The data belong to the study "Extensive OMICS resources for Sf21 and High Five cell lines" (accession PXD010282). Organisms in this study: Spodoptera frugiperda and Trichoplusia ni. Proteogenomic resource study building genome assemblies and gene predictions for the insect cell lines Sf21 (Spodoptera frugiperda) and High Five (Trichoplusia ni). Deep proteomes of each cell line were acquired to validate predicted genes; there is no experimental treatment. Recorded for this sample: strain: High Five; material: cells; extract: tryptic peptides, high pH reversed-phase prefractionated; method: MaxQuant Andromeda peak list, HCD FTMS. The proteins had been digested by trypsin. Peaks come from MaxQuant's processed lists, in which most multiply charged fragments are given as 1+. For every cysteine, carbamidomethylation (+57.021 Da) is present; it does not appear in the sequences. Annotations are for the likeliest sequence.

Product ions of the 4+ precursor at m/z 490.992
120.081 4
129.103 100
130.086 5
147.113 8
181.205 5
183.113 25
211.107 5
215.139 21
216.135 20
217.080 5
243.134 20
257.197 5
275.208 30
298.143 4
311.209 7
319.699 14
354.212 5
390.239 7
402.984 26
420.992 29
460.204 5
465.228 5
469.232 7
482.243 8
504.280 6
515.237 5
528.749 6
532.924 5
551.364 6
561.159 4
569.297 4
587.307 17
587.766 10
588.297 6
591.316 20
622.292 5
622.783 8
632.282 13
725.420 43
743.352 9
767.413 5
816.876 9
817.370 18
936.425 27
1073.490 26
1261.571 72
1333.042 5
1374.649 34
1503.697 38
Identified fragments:
ion	m/z
y1	147.113
y2	275.208
y3	390.239
y4	504.280
y5	591.316
y8	936.425
y9	1073.490
y10^2+	587.766
y11	1261.571
y12	1374.649
y13	1503.697
y14^2+	816.876
y16^4+	469.232
b2	216.135
b5	587.307
y1-H2O	129.103
y1-NH3	130.086
y2-H2O	257.197
y8-NH3^2+	460.204
y11-H2O^2+	622.292
y11-NH3^2+	622.783
y13-H2O^2+	743.352
b3-H2O	311.209
b5-H2O	569.297
LE-CO internal	215.139
LE internal	243.134
y14^2+ isotope	817.370
Leading candidate: SKLEELSTHDETSNDKK
Confidence in the match: 0.99
Modifications: none | Formula: C80H133N23O34 | Monoisotopic mass: 1959.9385 Da | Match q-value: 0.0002 | Protein: Chromodomain-helicase-DNA-binding protein 1 (LOC113496403, A0A7E5VSS0) | Organism: Trichoplusia ni | Residues the ladder does not order: D10-T12